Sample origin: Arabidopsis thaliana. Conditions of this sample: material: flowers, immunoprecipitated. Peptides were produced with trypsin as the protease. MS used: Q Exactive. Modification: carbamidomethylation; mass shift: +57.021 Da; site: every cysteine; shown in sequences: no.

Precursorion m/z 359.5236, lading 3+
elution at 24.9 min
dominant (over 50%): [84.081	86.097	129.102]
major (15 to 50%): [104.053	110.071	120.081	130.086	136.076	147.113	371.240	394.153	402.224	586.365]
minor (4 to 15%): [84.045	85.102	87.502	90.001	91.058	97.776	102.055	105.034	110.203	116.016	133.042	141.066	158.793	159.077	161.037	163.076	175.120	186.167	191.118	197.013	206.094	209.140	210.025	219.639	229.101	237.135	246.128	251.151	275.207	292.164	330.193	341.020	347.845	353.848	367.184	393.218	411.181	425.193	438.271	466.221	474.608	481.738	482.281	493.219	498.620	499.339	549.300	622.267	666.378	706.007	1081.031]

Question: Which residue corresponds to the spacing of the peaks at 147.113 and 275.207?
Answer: The observed gap, 128.094, agrees with the residue mass of lysine (K), 128.095.

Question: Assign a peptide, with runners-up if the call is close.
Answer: CLHVEYKK - almost certain

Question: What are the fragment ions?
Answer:
129.102 y1-H2O
84.081 immonium K-NH3
86.097 immonium L/I
110.071 immonium H
147.113 y1
136.076 immonium Y
130.086 y1-NH3
402.224 y6²⁺
219.639 y3²⁺
411.181 b3
353.848 p-NH3³⁺
102.055 immonium E
246.128 a2
133.042 a1
84.045 immonium E-H2O
666.378 y5
393.218 y6-H2O²⁺
275.207 y2
549.300 y4-H2O
438.271 y3
206.094 b3²⁺

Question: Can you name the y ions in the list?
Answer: y1, y2, y3, y5 and y6.

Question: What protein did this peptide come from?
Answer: Very-long-chain 3-oxoacyl-CoA reductase 1 (KCR1, Q8L9C4), residues 219 to 226; the same sequence is also encoded elsewhere (other genes: 1).

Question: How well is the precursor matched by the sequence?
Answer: Theoretical m/z 359.5234; mass error +0.5 ppm.

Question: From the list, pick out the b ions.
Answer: b3.